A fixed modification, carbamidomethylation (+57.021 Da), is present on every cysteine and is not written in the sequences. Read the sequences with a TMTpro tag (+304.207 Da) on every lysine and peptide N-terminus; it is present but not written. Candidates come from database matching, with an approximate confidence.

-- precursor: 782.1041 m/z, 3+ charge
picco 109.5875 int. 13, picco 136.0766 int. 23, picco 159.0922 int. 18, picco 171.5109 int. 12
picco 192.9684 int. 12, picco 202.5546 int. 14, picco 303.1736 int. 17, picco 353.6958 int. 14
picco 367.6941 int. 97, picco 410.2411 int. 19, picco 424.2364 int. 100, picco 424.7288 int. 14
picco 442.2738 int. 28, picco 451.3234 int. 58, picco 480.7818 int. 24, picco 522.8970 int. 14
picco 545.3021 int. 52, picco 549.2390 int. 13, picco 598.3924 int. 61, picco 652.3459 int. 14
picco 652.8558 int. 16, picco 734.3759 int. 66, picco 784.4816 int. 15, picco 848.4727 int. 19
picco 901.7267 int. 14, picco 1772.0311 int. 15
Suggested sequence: HYEILEVDVASWFK, 0.99
Modifications: only the fixed ones; Monoisotopic mass: 2343.2760 Da; Backbone bonds with an ion: 10 of 13; Protein: Dual specificity mitogen-activated protein kinase kinase 7 (Map2k7, Q8CE90)
Peak assignments: b4 2+ (424.2364); b3 2+ (367.6941); b3 (734.3759); y2 (598.3924); y1 (451.3234); b6 2+ (545.3021); b1 (442.2738); b5 2+ (480.7818); Y immonium (136.0766); W immonium (159.0922); b2 2+ (303.1736); y3 (784.4816); b8 2+ (652.3459)

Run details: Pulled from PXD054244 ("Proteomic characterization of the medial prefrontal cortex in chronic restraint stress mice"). Sampled organism(s): Mus musculus. Experimental condition: material: medial prefrontal cortex. Protease used: trypsin. The peptides were measured on Orbitrap Fusion Lumos.